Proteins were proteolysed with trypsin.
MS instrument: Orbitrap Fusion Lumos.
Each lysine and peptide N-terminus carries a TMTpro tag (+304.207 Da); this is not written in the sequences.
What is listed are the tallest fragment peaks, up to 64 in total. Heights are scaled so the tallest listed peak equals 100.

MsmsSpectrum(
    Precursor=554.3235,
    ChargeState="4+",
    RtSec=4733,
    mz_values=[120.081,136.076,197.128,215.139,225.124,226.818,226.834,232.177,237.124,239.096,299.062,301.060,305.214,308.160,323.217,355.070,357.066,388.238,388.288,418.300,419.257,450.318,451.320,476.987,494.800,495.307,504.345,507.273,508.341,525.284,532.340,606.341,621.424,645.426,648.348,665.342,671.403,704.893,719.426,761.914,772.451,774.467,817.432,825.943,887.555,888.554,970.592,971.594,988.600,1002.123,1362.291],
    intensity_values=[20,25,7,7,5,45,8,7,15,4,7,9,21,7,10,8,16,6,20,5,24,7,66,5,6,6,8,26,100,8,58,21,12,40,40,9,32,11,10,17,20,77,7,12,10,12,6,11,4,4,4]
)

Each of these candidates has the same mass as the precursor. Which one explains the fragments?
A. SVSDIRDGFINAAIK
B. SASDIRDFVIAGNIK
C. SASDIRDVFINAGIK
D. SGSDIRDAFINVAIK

Option C, SASDIRDVFINAGIK.

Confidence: very strong, 99%
Labelled peaks: imm F (120.081), intact tag (305.214), y1+ (451.320), b7++ (525.284), y3+ (621.424), b9++ (648.348), b4+ (665.342), b10++ (704.893), b11++ (761.914), b13-NH3++ (817.432), b13++ (825.943)